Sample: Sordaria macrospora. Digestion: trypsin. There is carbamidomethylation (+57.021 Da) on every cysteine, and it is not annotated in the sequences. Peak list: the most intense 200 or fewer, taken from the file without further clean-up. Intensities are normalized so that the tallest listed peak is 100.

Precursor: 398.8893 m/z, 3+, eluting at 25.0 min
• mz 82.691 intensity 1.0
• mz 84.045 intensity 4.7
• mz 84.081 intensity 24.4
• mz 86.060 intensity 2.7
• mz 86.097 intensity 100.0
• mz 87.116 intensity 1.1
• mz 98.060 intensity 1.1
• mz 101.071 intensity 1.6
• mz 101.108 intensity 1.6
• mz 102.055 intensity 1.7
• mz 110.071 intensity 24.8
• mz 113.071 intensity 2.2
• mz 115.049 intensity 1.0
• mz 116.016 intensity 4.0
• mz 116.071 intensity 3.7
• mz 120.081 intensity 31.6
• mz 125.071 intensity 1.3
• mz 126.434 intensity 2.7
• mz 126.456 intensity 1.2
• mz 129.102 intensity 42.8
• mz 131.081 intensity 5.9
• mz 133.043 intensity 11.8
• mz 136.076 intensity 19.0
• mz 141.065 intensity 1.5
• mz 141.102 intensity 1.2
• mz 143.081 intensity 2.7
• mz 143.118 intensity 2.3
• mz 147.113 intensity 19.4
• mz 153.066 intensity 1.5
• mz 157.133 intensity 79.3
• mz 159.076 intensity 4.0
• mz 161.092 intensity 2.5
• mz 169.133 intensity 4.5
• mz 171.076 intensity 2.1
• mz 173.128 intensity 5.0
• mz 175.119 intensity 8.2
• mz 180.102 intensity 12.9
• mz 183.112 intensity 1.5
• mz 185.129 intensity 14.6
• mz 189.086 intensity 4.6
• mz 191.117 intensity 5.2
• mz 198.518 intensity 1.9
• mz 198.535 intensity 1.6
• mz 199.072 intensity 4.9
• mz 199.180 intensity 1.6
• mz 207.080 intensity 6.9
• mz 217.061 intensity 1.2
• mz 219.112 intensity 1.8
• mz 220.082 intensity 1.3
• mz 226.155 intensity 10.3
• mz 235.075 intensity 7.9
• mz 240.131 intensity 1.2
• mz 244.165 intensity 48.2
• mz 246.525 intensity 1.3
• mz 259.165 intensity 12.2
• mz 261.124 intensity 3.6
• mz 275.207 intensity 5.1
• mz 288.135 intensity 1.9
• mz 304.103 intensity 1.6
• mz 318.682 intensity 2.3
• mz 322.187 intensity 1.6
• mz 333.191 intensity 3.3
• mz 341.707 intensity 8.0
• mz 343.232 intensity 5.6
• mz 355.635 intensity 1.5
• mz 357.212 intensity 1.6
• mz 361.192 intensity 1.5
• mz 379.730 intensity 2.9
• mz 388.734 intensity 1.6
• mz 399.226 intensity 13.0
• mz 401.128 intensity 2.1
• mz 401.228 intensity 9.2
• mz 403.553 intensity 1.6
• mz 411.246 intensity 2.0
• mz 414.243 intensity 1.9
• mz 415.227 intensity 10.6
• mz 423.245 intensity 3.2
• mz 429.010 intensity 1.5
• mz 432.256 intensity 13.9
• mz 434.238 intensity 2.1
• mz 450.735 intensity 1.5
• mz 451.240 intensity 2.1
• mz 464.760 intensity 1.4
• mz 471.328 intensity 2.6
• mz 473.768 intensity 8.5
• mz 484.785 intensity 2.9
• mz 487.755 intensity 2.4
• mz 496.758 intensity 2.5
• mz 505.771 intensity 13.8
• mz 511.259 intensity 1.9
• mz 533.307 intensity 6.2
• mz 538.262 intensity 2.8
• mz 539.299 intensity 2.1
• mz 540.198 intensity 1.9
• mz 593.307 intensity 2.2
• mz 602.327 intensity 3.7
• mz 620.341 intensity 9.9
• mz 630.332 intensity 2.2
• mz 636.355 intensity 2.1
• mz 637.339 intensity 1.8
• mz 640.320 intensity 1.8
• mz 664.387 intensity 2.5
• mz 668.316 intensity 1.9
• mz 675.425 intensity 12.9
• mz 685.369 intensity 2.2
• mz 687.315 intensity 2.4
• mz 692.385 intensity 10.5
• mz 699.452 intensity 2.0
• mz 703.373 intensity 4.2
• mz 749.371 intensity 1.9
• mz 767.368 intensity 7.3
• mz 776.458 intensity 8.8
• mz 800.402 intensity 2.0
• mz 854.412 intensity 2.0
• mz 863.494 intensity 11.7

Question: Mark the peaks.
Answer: 147.11 (y1 +K) | 244.17 (y2 +P) | 343.23 (y3 +V) | 471.33 (y4 +K) | 675.43 (y6 +GF) | 776.46 (y7 +T) | 388.73 (y7 2+) | 863.49 (y8 +S) | 432.26 (y8 2+) | 505.77 (y9 2+ +M(+15.99)) | 185.13 (b2 +AL) | 129.10 (y1-H2O) | 226.16 (y2-H2O) | 379.73 (y7-H2O 2+) | 423.25 (y8-H2O 2+) | 473.77 (y9-CH4SO 2+) | 496.76 (y9-H2O 2+) | 157.13 (a2) | 131.08 (internal TG-CO) | 141.07 (internal TG-H2O) | 159.08 (internal TG) | 161.09 (internal ST-CO) | 171.08 (internal ST-H2O) | 189.09 (internal ST) | 207.08 (internal M(+15.99)S-CO) | 235.08 (internal M(+15.99)S) | 261.12 (internal LM(+15.99)) | 333.19 (internal GFK) | 434.24 (internal TGFK) | 84.08 (Imm-K-NH3) | 86.10 (Imm-L/I) | 101.11 (Imm-K) | 120.08 (Imm-F)

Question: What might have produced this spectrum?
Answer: ALM(+15.99)STGFKVPK [confident]

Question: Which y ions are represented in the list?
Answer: y1, y2, y3, y4, y6, y7, y8 and y9.

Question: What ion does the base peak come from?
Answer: You are looking at Imm-L/I at m/z 86.097, which corresponds to the immonium ion of leucine or isoleucine.

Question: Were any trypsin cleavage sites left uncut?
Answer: The sequence shows 1: after K8.

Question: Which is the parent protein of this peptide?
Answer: Pyrimidine-specific carbamoyl phosphate synthase-aspartate carbamoyl transferase (SMACR_00930, A0A8S8ZWV7), residues 1353 to 1363.